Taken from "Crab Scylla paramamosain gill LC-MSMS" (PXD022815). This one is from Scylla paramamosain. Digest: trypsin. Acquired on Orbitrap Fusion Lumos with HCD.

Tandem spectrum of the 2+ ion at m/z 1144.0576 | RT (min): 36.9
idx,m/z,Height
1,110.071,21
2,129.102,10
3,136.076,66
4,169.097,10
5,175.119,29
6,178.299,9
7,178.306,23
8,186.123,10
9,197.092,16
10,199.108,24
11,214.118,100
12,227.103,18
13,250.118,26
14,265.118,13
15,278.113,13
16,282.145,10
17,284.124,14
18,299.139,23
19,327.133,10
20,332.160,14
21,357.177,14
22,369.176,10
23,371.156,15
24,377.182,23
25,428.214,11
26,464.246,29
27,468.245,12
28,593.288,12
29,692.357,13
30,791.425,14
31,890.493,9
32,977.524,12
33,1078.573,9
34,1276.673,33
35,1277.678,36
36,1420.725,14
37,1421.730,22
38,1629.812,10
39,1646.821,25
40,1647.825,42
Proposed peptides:
* VNYYTPEGSPTTSVVVETSTR (99%)
PTMs: none; Mass error: -0.4 ppm; Explained intensity: 81%; Bond coverage: 13 of 20; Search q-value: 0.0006; Organism: Scylla paramamosain
Ions assigned:
136.076	imm Y
175.119	y1
186.123	a2
197.092	b2-17
199.108	int TP
214.118	b2
227.103	int PE
250.118	int NY-28
265.118	int YT
278.113	int NY
284.124	int PEG
299.139	int YY-28
327.133	int YY
371.156	int PEGS
377.182	b3
464.246	y4
593.288	y5
692.357	y6
791.425	y7
890.493	y8
977.524	y9
1078.573	y10
1276.673	y12
1277.678	y12 13C
1420.725	y14
1421.730	y14 13C
1646.821	y16
1647.825	y16 13C